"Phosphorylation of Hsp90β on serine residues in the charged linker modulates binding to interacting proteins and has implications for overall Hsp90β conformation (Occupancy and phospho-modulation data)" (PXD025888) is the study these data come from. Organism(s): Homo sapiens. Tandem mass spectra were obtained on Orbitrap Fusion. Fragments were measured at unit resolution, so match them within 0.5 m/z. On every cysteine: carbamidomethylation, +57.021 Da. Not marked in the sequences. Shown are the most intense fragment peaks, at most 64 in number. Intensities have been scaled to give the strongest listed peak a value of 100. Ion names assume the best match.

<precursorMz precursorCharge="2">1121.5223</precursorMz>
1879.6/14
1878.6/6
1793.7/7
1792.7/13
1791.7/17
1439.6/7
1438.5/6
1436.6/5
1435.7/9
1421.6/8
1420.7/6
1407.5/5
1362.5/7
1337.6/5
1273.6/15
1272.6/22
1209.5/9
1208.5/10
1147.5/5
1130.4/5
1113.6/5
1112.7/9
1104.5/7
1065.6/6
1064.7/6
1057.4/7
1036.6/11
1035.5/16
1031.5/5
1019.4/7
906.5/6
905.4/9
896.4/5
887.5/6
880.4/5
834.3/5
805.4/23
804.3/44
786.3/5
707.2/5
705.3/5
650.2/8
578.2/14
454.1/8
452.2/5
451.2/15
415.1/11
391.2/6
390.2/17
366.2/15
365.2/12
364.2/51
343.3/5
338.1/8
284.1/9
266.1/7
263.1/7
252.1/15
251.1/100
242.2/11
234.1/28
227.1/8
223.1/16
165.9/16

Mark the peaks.
284.1: y2 +EK[Label:13C(6)15N(2)] | 415.1: y3 +M | 578.2: y4 +Y | 707.2: y5 +E | 804.3: y6 +P | 905.4: y7 +T | 1019.4: y8 +N | 1147.5: y9 +Q | 1362.5: y11 +TN | 1791.7: y15 | 896.4: y15++ | 1878.6: y16 +S | 251.1: b2 +LH | 364.2: b3 +I | 451.2: b4 +S | 880.4: b8 | 1337.6: b12 | 1438.5: b13 +T | 266.1: y2-H2O | 786.3: y6-H2O | 1130.4: y9-NH3 | 1420.7: b13-H2O | 1421.6: b13-NH3 | 1035.5: b18-H2O++ | 223.1: a2 | 1112.7: p-H2O++ | 365.2: b3 isotope | 452.2: b4 isotope | 805.4: y6 isotope | 906.5: y7 isotope | 1439.6: b13 isotope | 1792.7: y15 isotope

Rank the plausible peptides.
* LHISPSNMTNQNTPEYMEK[Label:13C(6)15N(2)], 99%

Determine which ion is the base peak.
m/z 251.1 is assigned as b2, that is, the first 2 residues (LH), charge 1+.